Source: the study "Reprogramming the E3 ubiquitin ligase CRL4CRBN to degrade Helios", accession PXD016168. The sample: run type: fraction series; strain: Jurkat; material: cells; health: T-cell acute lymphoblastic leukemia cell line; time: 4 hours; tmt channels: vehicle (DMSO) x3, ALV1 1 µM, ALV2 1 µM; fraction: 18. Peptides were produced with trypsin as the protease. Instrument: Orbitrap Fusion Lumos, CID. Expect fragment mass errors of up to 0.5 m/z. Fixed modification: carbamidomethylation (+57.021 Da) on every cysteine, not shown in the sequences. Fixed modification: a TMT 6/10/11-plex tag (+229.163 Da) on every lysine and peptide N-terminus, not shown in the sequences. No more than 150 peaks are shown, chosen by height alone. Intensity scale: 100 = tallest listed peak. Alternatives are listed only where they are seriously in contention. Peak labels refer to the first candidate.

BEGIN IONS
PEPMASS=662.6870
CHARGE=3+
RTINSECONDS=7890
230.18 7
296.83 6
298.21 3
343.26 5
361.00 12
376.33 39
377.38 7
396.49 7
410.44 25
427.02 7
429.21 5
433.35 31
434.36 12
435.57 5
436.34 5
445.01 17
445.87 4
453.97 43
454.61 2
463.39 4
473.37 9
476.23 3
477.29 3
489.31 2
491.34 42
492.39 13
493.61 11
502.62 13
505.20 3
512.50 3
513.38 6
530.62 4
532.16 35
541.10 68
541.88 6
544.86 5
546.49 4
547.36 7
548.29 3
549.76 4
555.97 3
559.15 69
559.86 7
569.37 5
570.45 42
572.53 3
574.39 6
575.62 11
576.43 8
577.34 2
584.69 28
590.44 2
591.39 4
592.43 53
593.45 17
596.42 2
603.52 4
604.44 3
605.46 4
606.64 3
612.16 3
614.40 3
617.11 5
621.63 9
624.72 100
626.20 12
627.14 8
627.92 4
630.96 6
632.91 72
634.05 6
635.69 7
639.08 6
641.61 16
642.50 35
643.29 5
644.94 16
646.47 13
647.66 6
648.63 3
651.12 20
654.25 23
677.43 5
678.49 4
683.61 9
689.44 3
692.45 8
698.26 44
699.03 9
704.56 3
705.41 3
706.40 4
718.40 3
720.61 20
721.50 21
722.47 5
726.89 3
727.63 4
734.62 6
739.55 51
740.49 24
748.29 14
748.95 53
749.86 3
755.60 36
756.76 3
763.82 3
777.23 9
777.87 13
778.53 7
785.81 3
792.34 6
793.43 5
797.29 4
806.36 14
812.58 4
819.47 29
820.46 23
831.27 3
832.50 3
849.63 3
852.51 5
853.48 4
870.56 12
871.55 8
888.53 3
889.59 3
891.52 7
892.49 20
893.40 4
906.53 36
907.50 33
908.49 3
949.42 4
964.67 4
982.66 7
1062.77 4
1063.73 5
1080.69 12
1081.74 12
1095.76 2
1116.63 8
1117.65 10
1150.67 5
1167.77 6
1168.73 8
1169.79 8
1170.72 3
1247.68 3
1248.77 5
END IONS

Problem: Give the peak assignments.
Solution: 376.33: y1 +K | 491.34: y2 +D | 592.43: y3 +T | 739.55: y4 +F | 870.56: y5 +M | 1080.69: y7 +PL | 541.10: y7++ | 1167.77: y8 +S | 584.69: y8++ | 819.47: b6 | 410.44: b6++ | 906.53: b7 +S | 453.97: b7++ | 502.62: b8++ +P | 1116.63: b9 +L | 559.15: b9++ | 1247.68: b10 +M | 624.72: b10++ | 473.37: y2-H2O | 721.50: y4-H2O | 852.51: y5-H2O | 445.01: b7-H2O++ | 692.45: a5 | 698.26: y10++ or b11++ | 377.38: y1 M+1 | 492.39: y2 M+1 | 593.45: y3 M+1 | 740.49: y4 M+1 | 871.55: y5 M+1

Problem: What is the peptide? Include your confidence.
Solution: GSAM(ox)QVSPLMFTDK (prob. 99%)